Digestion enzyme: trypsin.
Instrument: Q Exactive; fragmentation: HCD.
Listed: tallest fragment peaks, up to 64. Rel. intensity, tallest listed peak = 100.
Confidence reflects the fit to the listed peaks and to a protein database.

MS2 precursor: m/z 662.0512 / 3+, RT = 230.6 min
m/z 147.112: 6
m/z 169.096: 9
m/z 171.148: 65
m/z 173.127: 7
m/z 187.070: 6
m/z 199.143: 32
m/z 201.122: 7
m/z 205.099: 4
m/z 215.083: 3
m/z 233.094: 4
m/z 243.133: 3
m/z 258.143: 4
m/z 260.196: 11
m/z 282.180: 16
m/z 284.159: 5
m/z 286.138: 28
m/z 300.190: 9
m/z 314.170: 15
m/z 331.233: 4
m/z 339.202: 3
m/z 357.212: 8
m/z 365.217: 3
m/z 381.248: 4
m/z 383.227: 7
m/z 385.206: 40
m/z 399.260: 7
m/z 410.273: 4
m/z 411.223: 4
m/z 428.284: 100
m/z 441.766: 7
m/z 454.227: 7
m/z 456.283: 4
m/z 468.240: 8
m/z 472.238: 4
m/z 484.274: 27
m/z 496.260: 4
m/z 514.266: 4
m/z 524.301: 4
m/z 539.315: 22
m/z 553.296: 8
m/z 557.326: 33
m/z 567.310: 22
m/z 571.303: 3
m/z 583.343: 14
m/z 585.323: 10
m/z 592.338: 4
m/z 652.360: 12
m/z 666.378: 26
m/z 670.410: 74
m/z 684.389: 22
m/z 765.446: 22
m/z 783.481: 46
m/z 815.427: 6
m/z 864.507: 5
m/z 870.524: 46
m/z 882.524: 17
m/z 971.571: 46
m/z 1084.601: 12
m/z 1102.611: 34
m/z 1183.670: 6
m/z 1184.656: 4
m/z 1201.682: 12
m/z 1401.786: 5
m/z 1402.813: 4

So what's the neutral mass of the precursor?
Neutral mass: 1983.132 Da; formula: (m/z − 1.00728) × 3.

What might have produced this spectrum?
VVDAVVSLVMTSLLEPALK
Estimated probability: 0.99
Also possible: none in contention

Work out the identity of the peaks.
| m/z | ion |
|---|---|
| 147.112 | y1 |
| 169.096 | int. PA |
| 171.148 | a2 |
| 173.127 | int. SL-CO |
| 187.070 | int. DA |
| 199.143 | b2 |
| 201.122 | int. SL |
| 205.099 | int. MT-CO |
| 215.083 | int. MT-H2O |
| 233.094 | int. MT |
| 243.133 | int. LE |
| 260.196 | y2 |
| 282.180 | int. PAL |
| 286.138 | int. VDA |
| 300.190 | int. VSL |
| 314.170 | b3 |
| 331.233 | y3 |
| 357.212 | a4 |
| 385.206 | b4 |
| 399.260 | int. VVSL |
| 410.273 | y4-H2O |
| 411.223 | int. LEPA |
| 428.284 | y4 |
| 484.274 | b5 |
| 539.315 | y5-H2O |
| 557.326 | y5 |
| 583.343 | b6 |
| 592.338 | y11-H2O++ |
| 652.360 | b7-H2O |
| 670.410 | y6 |
| 765.446 | b8-H2O |
| 864.507 | b9-H2O |
| 870.524 | y8 |
| 882.524 | b9 |
| 971.571 | y9 |
| 1084.601 | y10-H2O |
| 1102.611 | y10 |
| 1183.670 | y11-H2O |
| 1184.656 | y11-NH3 |
| 1201.682 | y11 |
| 1401.786 | y13 |

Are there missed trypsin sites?
No missed cleavages.